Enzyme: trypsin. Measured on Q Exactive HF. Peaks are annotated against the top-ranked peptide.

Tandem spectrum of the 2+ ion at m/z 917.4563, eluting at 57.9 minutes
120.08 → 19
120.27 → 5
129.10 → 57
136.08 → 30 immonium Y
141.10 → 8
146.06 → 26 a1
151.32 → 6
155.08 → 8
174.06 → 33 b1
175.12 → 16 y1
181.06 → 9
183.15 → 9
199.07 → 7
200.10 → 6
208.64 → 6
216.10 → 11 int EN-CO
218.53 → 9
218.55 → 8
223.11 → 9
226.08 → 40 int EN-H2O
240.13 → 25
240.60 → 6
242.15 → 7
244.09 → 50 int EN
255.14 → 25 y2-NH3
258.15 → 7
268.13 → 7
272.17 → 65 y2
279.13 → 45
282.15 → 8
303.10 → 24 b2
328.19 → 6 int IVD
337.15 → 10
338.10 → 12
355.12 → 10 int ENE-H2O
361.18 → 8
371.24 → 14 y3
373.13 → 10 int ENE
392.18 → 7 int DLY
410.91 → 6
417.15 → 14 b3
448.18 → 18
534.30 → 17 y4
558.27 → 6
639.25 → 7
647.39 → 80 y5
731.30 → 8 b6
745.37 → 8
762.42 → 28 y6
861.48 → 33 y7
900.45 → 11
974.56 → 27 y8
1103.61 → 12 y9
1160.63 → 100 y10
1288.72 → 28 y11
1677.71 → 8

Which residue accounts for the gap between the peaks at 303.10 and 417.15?
A gap of 114.05 fits asparagine (N), residue mass 114.04.

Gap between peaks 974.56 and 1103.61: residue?
Spacing 129.05 -> glutamate (E), residue mass 129.04.

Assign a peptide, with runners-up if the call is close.
[Acetyl]-MENEKGEIVDLYVPR, secure, 99%

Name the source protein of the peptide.
Small ribosomal subunit protein eS21 (rps21, Q4WI01, Aspergillus fumigatus), residues 1 to 15 (shared; other genes: 4).

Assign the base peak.
m/z 1160.63 = y10; the last 10 residues (GEIVDLYVPR), charge 1+.

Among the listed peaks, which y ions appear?
y1, y2, y3, y4, y5, y6, y7, y8, y9, y10 and y11.